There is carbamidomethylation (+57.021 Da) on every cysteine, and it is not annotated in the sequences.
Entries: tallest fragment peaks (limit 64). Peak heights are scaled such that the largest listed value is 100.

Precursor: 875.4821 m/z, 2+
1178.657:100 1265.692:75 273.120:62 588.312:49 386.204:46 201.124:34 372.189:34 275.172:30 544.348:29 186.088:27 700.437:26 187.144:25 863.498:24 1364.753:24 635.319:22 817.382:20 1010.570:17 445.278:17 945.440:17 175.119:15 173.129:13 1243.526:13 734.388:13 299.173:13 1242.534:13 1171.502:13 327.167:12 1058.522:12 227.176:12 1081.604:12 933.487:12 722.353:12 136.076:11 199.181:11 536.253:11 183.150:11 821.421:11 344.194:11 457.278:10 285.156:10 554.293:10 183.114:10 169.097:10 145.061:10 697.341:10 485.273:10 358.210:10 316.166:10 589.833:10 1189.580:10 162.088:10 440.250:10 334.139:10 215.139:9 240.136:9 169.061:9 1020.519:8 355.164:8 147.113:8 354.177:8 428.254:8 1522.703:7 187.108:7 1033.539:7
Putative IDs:
#1 ISGQVSPAFYGVVQAVK - high
Chemical formula: C81H128N20O23
Precursor error: +2.0 ppm
Explained intensity: 64%
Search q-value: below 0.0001
Measured neutral mass: 1748.950 Da
Marked peaks: 1178.657 is y11, 1265.692 is y12, 273.120 is int(SGQ), 386.204 is b4, 201.124 is b2, 372.189 is int(SGQV), 544.348 is y5, 186.088 is int(GQ), 700.437 is y7, 863.498 is y8, 1364.753 is y13, 635.319 is int(PAFYGV), 1010.570 is y9, 445.278 is y4, 173.129 is a2, 299.173 is int(VQA), 1081.604 is y10, 136.076 is Y immonium, 536.253 is int(PAFYG), 457.278 is a5, 285.156 is int(GQV), 554.293 is b6-H2O, 183.114 is b2-H2O, 169.097 is int(PA), 145.061 is int(SG), 485.273 is b5, 358.210 is a4, 316.166 is int(PAF), 589.833 is y11^2, 240.136 is b3-H2O, 147.113 is y1, 428.254 is y4-NH3, 187.108 is int(VS)

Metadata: Proteolytic enzyme: trypsin. The fragmentation method was HCD.